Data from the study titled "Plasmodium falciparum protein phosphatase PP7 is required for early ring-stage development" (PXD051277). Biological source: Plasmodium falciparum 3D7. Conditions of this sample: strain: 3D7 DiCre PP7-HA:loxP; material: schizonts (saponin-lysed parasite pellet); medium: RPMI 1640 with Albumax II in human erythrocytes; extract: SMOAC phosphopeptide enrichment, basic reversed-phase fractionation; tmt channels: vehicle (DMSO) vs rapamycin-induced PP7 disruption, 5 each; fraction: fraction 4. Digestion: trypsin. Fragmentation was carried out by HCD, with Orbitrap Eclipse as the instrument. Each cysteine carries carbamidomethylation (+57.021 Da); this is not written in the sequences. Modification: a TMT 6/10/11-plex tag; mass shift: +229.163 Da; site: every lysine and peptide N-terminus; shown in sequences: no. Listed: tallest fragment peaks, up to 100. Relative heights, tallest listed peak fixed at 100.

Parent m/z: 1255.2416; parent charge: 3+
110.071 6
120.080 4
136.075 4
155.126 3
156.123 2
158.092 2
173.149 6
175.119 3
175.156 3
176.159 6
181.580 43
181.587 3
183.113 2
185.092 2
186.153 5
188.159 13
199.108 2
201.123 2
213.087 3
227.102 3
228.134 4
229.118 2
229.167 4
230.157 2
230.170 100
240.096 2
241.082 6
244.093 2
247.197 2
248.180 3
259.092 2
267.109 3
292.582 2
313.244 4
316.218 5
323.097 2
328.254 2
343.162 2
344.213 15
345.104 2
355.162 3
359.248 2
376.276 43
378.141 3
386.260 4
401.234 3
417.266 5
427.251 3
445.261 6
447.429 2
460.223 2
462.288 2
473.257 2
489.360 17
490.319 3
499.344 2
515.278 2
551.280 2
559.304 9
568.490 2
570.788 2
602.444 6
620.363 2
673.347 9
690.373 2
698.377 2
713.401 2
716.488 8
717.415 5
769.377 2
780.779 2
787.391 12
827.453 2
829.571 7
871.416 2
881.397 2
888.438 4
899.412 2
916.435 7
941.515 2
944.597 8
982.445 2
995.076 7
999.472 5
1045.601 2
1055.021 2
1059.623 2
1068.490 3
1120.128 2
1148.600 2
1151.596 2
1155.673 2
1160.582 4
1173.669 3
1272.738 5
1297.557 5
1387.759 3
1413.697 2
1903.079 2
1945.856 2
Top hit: NTNNNET[Phospho]S[Phospho]NDT[Phospho]TPFKDVNDDINILK
Confidence: possible
Next best: NTNNNET[Phospho]S[Phospho]NDTT[Phospho]PFKDVNDDINILK - unlikely; NTNNNET[Phospho]SNDT[Phospho]T[Phospho]PFKDVNDDINILK - unlikely; NTNNNETS[Phospho]NDT[Phospho]T[Phospho]PFKDVNDDINILK - unlikely
Protein match: Zinc finger protein, putative (PF3D7_1008100, Q8IJW2) | Protein positions: 453-477 | Observed mass: 3762.703 Da
Peak annotations, taking the likeliest candidate: 230.170 -> whole tag; 376.276 -> y1; 489.360 -> y2; 344.213 -> b1; 787.391 -> b5; 673.347 -> b4; 559.304 -> b3; 944.597 -> y6; 716.488 -> y4; 829.571 -> y5; 916.435 -> b6; 995.076 -> y13++; 445.261 -> b2; 602.444 -> y3; 1272.738 -> y9; 717.415 -> int. PFKD; 316.218 -> a1; 999.472 -> b7-H3PO4; 417.266 -> a2; 120.080 -> Imm-F; 888.438 -> a6; 1173.669 -> y8; 1387.759 -> y10; 427.251 -> b2-H2O; 1059.623 -> y7; 359.248 -> y1-NH3; 1045.601 -> y14++; 343.162 -> int. DIN; 769.377 -> b5-H2O; 345.104 -> int. NDD; 899.412 -> b6-NH3; 620.363 -> int. FKD